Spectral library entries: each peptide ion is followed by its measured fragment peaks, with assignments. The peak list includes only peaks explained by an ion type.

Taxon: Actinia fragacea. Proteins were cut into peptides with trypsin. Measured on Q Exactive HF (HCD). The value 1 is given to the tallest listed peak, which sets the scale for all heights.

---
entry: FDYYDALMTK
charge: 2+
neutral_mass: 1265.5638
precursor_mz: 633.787
data:
  120.0804: 1.00  # immonium F
  136.0750: 0.81  # immonium Y
  263.1013: 0.33  # b2+
  235.1070: 0.27  # a2+
  1004.4659: 0.26  # y8+
  678.3418: 0.21  # y6+
  841.4054: 0.20  # y7+
  248.1591: 0.19  # y2+
  563.3172: 0.13  # y5+
  379.1992: 0.12  # y3+
  1119.4949: 0.11  # y9+
  129.1019: 0.10  # y1-H2O+
  147.1122: 0.10  # y1+
  492.2833: 0.10  # y4+
  350.1330: 0.07  # int YDA
  426.1649: 0.07  # b3+
  130.0859: 0.07  # y1-NH3+
  300.1529: 0.06  # int DAL
Match probability: 99%

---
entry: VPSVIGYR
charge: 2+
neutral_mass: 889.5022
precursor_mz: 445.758
data:
  694.3834: 1.00  # y6+
  396.2227: 0.76  # y7++
  136.0751: 0.74  # immonium Y
  607.3521: 0.44  # y5+
  791.4373: 0.41  # y7+
  508.2850: 0.36  # y4+
  169.1330: 0.26  # a2+
  395.2013: 0.25  # y3+
  175.1182: 0.21  # y1+
  284.1590: 0.15  # b3+
  197.1278: 0.12  # b2+
Match probability: 99%